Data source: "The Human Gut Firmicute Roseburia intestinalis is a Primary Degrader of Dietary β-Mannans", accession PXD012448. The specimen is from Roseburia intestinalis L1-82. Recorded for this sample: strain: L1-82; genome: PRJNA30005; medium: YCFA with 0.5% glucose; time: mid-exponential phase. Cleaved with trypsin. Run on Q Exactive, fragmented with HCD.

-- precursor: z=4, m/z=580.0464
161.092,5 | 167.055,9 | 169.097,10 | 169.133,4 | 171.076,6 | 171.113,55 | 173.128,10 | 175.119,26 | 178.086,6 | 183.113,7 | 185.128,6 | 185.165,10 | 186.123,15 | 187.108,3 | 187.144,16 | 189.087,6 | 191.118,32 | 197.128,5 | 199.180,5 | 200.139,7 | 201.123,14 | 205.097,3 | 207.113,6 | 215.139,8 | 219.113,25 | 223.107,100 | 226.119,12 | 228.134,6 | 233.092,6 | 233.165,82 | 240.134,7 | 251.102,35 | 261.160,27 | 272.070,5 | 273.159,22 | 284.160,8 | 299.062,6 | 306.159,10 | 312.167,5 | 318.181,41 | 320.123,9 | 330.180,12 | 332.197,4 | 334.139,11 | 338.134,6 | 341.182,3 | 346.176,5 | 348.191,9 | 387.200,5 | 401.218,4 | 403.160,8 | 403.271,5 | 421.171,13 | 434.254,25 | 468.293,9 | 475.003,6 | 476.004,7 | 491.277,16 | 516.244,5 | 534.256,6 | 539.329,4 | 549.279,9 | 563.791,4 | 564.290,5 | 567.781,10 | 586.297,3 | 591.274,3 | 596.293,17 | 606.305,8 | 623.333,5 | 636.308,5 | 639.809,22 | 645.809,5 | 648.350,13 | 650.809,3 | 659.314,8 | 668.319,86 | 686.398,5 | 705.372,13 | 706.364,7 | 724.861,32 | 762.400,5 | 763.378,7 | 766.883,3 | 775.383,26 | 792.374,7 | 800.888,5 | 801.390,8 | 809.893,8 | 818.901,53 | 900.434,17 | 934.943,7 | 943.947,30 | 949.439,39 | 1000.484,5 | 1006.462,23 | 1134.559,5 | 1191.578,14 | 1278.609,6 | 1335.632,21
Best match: VAFLSYSTLGSGK[Carbamidomethyl]GEDVDKMR (prob. 0.65) / VAFLSYSTLGSGKGE[Carbamidomethyl]DVDKMR (prob. 0.20)
Neutral mass: 2316.156 Da
Labelled peaks for the leading candidate: int SY-CO 223.107 | y_12++ 668.319 | int FL-CO 233.165 | b_2 171.113 | y_15++ 818.901 | b_3 318.181 | y_8 949.439 | int SY 251.102 | y_13++ 724.861 | int AF-CO 191.118 | y_17++ 943.947 | int FL 261.160 | y_1 175.119 | y_14++ 775.383 | int AF 219.113 | y_3 434.254 | y_11++ 639.809 | y_12 1335.632 | y_10++ 596.293 | y_16++ 900.434 | int TL-CO 187.144 | int LS 201.123 | y_10 1191.578 | y_5 648.350 | int FLS-H2O 330.180 | y_2 306.159 | y_9++ 567.781 | int LS-CO 173.128 | int SYS-H2O 320.123 | y_4 549.279 | int FLS 348.191 | y_15-H2O++ 809.893 | y_12-H2O++ 659.314 | int TL 215.139 | y_6 763.378 | y_17-H2O++ 934.943 | int LS-H2O 183.113 | int ST-H2O 171.076 | int SYS 338.134 | int ST 189.087 | int SY-H2O 233.092 | y_11 1278.609 | int TL-H2O 197.128 | y_9 1134.559 | y_18++ 1000.484 | int GSGK[Carbamidomethyl] 387.200 | int ST-CO 161.092 | int AFL 332.197